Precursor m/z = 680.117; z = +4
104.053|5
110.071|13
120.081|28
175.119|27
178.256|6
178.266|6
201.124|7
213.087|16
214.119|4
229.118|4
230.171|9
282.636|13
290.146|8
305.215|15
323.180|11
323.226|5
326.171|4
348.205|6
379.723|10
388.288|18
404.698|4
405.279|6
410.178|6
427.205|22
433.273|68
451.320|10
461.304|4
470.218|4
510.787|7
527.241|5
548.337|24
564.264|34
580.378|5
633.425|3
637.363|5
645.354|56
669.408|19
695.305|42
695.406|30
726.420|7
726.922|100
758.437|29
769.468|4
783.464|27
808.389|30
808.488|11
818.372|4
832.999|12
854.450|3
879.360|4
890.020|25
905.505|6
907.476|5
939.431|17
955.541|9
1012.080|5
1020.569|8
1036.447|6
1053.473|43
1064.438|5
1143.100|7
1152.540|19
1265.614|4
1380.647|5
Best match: (tmtpro)-QPDLFK(tmtpro)DIVNMLMHHDR
Confidence in the match: 99%
Modified residues: a TMTpro tag on the N-terminus and a TMTpro tag on K6
Backbone bonds with an ion: 15 of 16
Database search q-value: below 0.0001
Neutral mass: 2716.439 Da
Order not fixed by the main ion series: P2-D3
Explained peaks: 104.053 = imm(M) | 110.071 = imm(H) | 120.081 = imm(F) | 175.119 = y1 | 201.124 = int. DL-CO | 213.087 = int. PD | 214.119 = int. VN | 229.118 = int. DL | 282.636 = y4^2+ | 290.146 = y2 | 305.215 = whole tag | 326.171 = int. PDL | 404.698 = y6^2+ | 405.279 = a1 | 410.178 = y3-NH3 | 427.205 = y3 | 433.273 = b1 | 470.218 = y7^2+ | 527.241 = y8^2+ | 548.337 = int. K(tmtpro)D | 564.264 = y4 | 580.378 = int. FK(tmtpro) | 645.354 = b3 | 669.408 = b6^2+ | 695.305 = y5 | 695.406 = int. FK(tmtpro)D | 726.922 = b7^2+ | 758.437 = b4 | 783.464 = b8^2+ | 808.389 = y6 | 808.488 = int. DLFK(tmtpro) | 832.999 = b9^2+ | 890.020 = b10^2+ | 905.505 = b5 | 939.431 = y7 | 955.541 = b11^2+ | 1012.080 = b12^2+ | 1020.569 = int. PDLFK(tmtpro)D | 1036.447 = y8-NH3 | 1053.473 = y8 | 1143.100 = y16^2+ | 1152.540 = y9 | 1380.647 = y11

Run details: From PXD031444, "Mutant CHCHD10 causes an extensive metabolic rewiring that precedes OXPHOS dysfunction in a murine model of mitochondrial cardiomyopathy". Sample organism: Mus musculus. Cleaved with trypsin. For these measurements the instrument was Orbitrap Fusion Lumos and fragmentation was done by HCD.